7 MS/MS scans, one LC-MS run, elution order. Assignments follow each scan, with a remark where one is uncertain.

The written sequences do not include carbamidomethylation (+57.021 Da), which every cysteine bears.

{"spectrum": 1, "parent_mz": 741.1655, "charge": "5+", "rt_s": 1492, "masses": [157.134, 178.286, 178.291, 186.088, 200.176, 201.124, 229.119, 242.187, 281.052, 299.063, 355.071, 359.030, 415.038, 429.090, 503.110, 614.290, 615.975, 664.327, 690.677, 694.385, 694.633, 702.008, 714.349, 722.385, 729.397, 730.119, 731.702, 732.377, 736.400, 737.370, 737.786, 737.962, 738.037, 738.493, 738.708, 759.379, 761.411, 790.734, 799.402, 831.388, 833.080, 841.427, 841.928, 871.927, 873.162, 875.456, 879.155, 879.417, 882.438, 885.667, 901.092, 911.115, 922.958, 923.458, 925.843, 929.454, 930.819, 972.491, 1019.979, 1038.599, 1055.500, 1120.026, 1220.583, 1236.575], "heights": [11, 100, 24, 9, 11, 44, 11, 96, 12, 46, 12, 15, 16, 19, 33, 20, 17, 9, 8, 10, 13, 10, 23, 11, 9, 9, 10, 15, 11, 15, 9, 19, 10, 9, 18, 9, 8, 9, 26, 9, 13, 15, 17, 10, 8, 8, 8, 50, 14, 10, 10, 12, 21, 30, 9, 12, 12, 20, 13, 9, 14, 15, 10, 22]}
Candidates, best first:
- QKEEFKPIHAGEVGMYVCGITVYDLCHIGHGR isolated at M+1: tentative, 60%
Fragment ions: 614.290: y10++ | 702.008: b18+++ | 714.349: y12++ | 737.370: precursor-H2O^5 | 799.402: y14++ | 841.427: b15++ | 841.928: b15++ isotope | 879.417: y15++ | 901.092: y24+++ | 922.958: b16++ | 923.458: b16++ isotope | 972.491: b17++

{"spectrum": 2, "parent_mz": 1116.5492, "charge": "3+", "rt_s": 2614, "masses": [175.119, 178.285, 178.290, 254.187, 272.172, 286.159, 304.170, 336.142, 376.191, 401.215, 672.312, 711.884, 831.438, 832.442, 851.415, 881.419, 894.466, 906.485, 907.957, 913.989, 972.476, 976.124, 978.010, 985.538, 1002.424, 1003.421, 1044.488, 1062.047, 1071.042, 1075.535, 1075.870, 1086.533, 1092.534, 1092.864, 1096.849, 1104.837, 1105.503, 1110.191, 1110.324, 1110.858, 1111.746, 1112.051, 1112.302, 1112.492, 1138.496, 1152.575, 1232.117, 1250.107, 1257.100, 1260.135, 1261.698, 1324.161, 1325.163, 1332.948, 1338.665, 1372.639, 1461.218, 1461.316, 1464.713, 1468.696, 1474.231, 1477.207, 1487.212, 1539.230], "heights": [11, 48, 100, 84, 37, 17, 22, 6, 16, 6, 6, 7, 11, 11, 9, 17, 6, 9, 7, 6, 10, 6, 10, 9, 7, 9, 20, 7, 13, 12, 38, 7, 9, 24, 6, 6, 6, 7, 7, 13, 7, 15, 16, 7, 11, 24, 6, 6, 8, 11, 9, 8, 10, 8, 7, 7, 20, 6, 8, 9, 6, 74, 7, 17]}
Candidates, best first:
- VKPIRDEDGLAIDFEIE[Methyl]GEYPQFGNNDPR: doubtful, 30%
Fragment ions: 175.119: y1+ | 272.172: y2+ | 672.312: y6+ | 711.884: b13++ | 906.485: b16++ | 978.010: b17++ | 1044.488: y9+ | 1062.047: b19-H2O++ | 1071.042: b19++ | 1152.575: b20++ | 1338.665: b23++

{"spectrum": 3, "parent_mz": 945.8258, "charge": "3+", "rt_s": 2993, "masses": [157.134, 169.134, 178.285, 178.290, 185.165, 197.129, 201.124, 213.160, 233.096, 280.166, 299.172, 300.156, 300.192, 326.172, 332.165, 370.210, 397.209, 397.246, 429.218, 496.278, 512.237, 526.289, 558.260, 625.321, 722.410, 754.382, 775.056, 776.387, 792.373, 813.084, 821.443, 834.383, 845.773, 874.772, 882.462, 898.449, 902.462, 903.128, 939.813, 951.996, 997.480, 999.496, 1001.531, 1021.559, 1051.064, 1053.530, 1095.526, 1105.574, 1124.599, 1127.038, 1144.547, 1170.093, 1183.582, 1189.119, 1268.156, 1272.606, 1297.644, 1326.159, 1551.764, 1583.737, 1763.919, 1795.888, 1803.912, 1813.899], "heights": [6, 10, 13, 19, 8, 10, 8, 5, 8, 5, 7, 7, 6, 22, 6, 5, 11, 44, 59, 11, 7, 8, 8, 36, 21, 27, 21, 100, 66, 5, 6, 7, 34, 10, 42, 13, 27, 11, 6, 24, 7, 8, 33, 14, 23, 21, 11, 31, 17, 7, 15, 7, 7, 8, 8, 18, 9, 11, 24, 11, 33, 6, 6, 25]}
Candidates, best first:
- IAGGCEFVVVPEVEFSREDLVNEIK: fairly confident, 90%
PTMs: only the fixed ones
Calculated mass: 2834.4160 Da
Explained intensity: 16%
Backbone bonds with an ion: 9 of 24
Fragment ions: 157.134: a2+ | 299.172: b4+ | 834.383: b8+ | 902.462: y15++ | 939.813: precursor-H2O+++ | 951.996: y16++ | 1001.531: y17++ | 1051.064: y18++ | 1124.599: y19++ | 1189.119: y20++ | 1297.644: y22++ | 1326.159: y23++ | 1803.912: y15+

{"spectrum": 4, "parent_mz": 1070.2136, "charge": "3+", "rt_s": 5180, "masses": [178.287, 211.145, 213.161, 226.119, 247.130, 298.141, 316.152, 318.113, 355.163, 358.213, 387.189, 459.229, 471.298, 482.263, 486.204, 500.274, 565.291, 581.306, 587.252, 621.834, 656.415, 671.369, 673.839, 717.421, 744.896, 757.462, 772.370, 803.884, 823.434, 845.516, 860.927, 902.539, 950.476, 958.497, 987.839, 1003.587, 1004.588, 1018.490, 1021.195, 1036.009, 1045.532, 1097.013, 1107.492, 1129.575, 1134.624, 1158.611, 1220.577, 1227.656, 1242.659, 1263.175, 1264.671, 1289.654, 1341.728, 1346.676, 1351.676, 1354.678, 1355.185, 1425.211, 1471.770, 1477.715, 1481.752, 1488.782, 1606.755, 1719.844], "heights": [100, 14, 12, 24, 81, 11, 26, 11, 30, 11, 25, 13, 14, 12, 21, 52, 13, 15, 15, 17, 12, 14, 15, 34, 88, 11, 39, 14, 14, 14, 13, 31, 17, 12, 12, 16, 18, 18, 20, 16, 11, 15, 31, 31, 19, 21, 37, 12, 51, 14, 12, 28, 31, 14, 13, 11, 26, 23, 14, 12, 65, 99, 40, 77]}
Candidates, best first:
- LSDIAPTM[Oxidation]LSLMGMEIPQEMTGKPLFIVE isolated at M+1: fairly confident, 95%
PTMs: oxidation on M8
Calculated mass: 3206.5987 Da
Explained intensity: 57%
Backbone bonds with an ion: 16 of 28
Fragment ions: 211.145: internal IP | 213.161: internal IV | 226.119: internal PQ | 247.130: y2+ | 298.141: b3-H2O+ | 316.152: b3+ | 318.113: internal GME | 355.163: internal PQE | 358.213: internal PLF | 387.189: internal SDIA | 459.229: internal PTM[Oxidation]L | 471.298: internal PLFI | 482.263: b5-H2O+ | 486.204: internal PQEM | 500.274: b5+ | 587.252: internal PQEMT | 717.421: y6+ | 744.896: y13++ | 845.516: y7+ | 902.539: y8+ | 958.497: b9+ | 1003.587: y9+ | 1004.588: y9+ isotope | 1045.532: b10+ | 1134.624: y10+ | 1158.611: b11+ | 1289.654: b12+ | 1346.676: b13+ | 1354.678: y24++ | 1355.185: y24++ isotope | 1477.715: b14+ | 1488.782: y13+ | 1606.755: b15+ | 1719.844: b16+

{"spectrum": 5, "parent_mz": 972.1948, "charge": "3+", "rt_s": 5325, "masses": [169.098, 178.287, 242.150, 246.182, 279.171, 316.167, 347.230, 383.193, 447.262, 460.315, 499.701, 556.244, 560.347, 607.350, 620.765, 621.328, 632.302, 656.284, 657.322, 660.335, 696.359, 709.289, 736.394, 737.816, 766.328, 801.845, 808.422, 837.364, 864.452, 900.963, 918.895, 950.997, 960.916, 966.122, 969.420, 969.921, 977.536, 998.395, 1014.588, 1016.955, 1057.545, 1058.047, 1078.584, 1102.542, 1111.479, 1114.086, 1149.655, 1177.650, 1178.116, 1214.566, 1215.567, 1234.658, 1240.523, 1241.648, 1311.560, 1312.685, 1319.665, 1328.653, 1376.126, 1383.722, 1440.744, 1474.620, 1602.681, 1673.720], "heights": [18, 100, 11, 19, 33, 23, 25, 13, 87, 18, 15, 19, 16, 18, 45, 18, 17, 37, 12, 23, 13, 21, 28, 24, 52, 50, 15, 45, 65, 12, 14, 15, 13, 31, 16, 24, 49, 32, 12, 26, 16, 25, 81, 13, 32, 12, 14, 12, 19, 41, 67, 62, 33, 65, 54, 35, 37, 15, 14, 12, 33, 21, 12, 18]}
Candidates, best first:
- IITDVHEPSQAQPVADVVDVIQLPAFL: fairly confident, 90%
PTMs: none
Calculated mass: 2913.5488 Da
Explained intensity: 20%
Backbone bonds with an ion: 8 of 26
Fragment ions: 279.171: y2+ | 447.262: y4+ | 560.347: y5+ | 660.335: b12++ | 808.422: b7+ | 900.963: b17++ | 1057.545: b20++ | 1058.047: b20++ isotope | 1114.086: b21++ | 1178.116: b22++ | 1234.658: b23++ | 1319.665: b12+ | 1383.722: b26-NH3++

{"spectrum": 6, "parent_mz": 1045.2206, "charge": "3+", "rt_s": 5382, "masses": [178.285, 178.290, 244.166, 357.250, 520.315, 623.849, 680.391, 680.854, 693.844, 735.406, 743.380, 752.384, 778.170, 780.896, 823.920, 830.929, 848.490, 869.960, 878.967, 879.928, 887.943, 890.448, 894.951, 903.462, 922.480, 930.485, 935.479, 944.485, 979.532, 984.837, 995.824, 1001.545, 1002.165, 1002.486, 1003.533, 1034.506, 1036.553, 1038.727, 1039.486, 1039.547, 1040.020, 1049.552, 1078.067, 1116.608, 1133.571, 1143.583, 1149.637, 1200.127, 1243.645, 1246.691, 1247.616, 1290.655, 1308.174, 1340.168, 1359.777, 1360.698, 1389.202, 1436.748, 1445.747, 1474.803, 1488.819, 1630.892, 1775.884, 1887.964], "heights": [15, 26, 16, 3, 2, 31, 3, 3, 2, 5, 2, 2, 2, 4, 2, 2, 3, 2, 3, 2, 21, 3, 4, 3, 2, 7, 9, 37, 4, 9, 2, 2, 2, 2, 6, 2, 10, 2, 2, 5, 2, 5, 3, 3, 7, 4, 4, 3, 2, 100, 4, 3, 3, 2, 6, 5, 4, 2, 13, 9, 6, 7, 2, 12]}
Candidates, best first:
- IKNSVETMMVNLE[Methyl]GVDIPLGMISQYLPK: fairly confident, 90%
PTMs: methylation on E13
Calculated mass: 3132.6273 Da
Explained intensity: 75%
Backbone bonds with an ion: 19 of 27
Fragment ions: 244.166: y2+ | 357.250: y3+ | 520.315: y4+ | 623.849: y11++ | 680.391: y12++ | 680.854: b12++ | 735.406: y6+ | 743.380: b13-H2O++ | 752.384: b13++ | 780.896: b14++ | 848.490: y7+ | 878.967: y16-NH3++ | 887.943: b16++ | 903.462: b8+ | 935.479: b17-H2O++ | 944.485: b17++ | 979.532: y8+ | 1034.506: b9+ | 1036.553: y9+ | 1039.547: precursor-NH3+++ | 1049.552: b19++ | 1078.067: b20++ | 1133.571: b10+ | 1143.583: b21++ | 1149.637: y10+ | 1200.127: b22++ | 1243.645: b23++ | 1246.691: y11+ | 1247.616: b11+ | 1359.777: y12+ | 1360.698: b12+ | 1389.202: b25++ | 1436.748: b26-H2O++ | 1445.747: b26++ | 1474.803: y13+ | 1630.892: y15+ | 1887.964: b17+

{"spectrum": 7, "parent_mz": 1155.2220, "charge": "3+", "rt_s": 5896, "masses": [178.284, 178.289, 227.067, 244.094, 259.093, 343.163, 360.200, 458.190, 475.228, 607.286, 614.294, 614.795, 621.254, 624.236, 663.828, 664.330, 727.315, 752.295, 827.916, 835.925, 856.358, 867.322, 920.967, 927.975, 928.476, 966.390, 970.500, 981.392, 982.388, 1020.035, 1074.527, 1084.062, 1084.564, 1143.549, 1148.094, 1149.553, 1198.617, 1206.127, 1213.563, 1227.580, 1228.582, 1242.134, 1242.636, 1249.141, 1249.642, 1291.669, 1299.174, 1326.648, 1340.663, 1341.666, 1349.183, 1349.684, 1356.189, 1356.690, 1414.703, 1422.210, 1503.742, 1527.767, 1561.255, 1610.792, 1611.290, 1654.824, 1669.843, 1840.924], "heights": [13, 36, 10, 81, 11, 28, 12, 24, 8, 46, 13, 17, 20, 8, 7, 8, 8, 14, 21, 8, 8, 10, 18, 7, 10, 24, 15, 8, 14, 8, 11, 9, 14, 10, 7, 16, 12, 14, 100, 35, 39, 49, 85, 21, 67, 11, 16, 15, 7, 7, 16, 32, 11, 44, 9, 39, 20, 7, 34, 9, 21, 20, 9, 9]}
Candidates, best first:
- EEFKPIHAGEVGM[Oxidation]YVCGITVYDLCHIGHGR isolated at M+3: tentative, 55%
Fragment ions: 259.093: b2+ | 614.294: y10++ | 614.795: y10++ isotope | 663.828: y11++ | 664.330: y11++ isotope | 1227.580: y10+ | 1228.582: y10+ isotope | 1326.648: y11+

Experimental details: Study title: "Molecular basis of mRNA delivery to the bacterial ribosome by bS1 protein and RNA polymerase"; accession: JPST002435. In terms of species, the sample is from Escherichia coli. Conditions of this sample: fraction: peptide SEC fraction 6. Protease used: trypsin. MS instrument: Orbitrap Fusion Lumos | fragmentation: HCD.